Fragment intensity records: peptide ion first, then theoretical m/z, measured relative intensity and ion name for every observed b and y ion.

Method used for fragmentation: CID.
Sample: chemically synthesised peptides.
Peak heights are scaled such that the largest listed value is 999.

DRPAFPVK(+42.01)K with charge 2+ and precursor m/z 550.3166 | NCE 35
272.135 70 b2
317.218 130 y2
414.753 10 y7(2+)
440.225 20 b4
477.264 90 b8(2+)
492.803 999 y8(2+)
513.340 170 y4
587.294 200 b5
660.408 20 y5
783.415 200 b7
828.498 200 y7
953.520 170 b8

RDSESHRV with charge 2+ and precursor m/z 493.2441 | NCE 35
272.135 400 b2
359.167 133 b3
411.246 200 y3
415.194 333 y7(2+)
434.705 999 b7(2+)
488.210 266 b4
498.278 200 y4
575.242 133 b5
712.301 266 b6
714.353 533 y6
829.380 133 y7

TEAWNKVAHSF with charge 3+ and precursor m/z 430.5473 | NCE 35
166.086 70 y1
231.098 210 b2
253.118 40 y2
280.645 20 y5(2+)
302.135 20 b3
344.692 20 y6(2+)
365.680 30 b6(2+)
390.177 20 y3
401.714 50 y7(2+)
415.214 40 b7(2+)
461.214 50 y4
494.754 120 y8(2+)
519.262 50 b9(2+)
530.272 999 y9(2+)
560.283 50 y5
562.778 110 b10(2+)
594.793 120 y10(2+)
802.421 20 y7

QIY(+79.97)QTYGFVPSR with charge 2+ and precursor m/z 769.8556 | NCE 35
242.150 10 b2
262.151 20 y2
359.204 999 y3
458.272 639 y4
485.180 50 b3
605.341 90 y5
613.238 40 b4
649.284 10 y10(2+)
662.362 380 y6
705.826 40 y11(2+)
714.286 30 b5
825.425 170 y7
877.349 50 b6
926.473 110 y8
934.371 30 b7
1054.532 70 y9
1081.439 140 b8
1180.507 390 b9
1297.561 130 y10
1364.592 10 b11

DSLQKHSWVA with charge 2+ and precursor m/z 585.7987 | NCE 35
189.123 20 y2
203.066 20 b2
316.150 20 b3
355.185 10 b6(2+)
375.203 20 y3
398.701 20 b7(2+)
428.227 30 y7(2+)
444.209 30 b4
462.235 30 y4
484.769 100 y8(2+)
491.741 240 b8(2+)
528.285 320 y9(2+)
541.275 999 b9(2+)
572.304 20 b5
599.294 30 y5
709.363 20 b6
727.389 120 y6
796.395 90 b7
855.447 70 y7
968.531 10 y8
982.474 70 b8

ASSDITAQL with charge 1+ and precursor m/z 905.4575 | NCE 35
361.135 10 b4
432.245 80 y4
474.219 40 b5
545.329 20 y5
575.267 110 b6
646.304 360 b7
660.356 20 y6
747.388 40 y7
774.363 999 b8
834.420 50 y8

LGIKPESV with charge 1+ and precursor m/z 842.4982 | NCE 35
284.197 200 b3
334.161 10 y3
412.292 579 b4
431.214 949 y4
509.345 120 b5
559.309 859 y5
638.387 789 b6
672.393 220 y6
725.419 999 b7
729.414 130 y7

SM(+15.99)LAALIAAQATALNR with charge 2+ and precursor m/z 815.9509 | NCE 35
289.162 160 y2
348.159 30 b3
402.246 410 y3
419.196 50 b4
473.283 969 y4
490.233 80 b5
571.338 20 y11(2+)
574.331 639 y5
603.317 290 b6
645.368 519 y6
698.917 190 y14(2+)
716.401 529 b7
772.435 30 y15(2+)
773.426 609 y7
787.438 679 b8
844.464 859 y8
858.475 430 b9
915.501 999 y9
986.534 310 b10
1028.585 569 y10
1057.571 519 b11
1141.669 290 y11
1158.619 739 b12
1212.706 260 y12
1229.656 240 b13
1283.743 50 y13
1342.740 230 b14
1396.827 40 y14
1456.783 70 b15